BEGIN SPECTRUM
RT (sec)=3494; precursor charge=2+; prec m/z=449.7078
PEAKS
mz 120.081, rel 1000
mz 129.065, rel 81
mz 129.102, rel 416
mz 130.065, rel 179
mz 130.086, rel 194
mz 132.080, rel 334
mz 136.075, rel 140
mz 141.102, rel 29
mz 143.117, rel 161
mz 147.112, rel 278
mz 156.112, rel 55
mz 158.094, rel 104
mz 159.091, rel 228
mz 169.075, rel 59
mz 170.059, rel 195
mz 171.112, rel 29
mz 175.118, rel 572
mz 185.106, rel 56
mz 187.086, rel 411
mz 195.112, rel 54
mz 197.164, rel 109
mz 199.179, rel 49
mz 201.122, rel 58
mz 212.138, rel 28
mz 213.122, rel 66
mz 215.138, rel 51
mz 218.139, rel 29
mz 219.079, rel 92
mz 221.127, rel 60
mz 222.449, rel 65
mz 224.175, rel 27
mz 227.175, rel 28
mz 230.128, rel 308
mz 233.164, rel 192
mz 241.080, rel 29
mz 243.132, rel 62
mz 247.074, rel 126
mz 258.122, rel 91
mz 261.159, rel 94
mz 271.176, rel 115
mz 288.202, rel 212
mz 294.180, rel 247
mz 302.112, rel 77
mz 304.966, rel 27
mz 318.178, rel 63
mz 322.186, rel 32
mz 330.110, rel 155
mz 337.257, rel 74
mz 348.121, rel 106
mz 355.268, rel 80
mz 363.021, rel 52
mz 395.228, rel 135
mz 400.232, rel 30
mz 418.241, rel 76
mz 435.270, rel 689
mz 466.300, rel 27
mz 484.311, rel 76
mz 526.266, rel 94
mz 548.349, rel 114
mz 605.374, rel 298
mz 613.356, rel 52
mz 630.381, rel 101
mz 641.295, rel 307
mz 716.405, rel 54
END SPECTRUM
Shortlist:
  AWDMTFK	0.99
Elemental formula: C42H59N9O11S | Precursor error: -4.9 ppm | Share of listed intensity explained: 38% | Backbone bonds with an ion: 5 of 6
Ion assignments:
120.081  imm(F)
129.102  y1-H2O
130.086  y1-NH3
147.112  y1
159.091  imm(W)
230.128  a2
258.122  b2
294.180  y2
330.110  int. DMT-H2O
348.121  int. DMT
395.228  y3
526.266  y4
641.295  y5

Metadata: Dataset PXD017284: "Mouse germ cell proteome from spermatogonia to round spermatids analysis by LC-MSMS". The sample originates from Mus musculus. Proteolytic enzyme: trypsin. These are HCD spectra acquired on Q Exactive HF.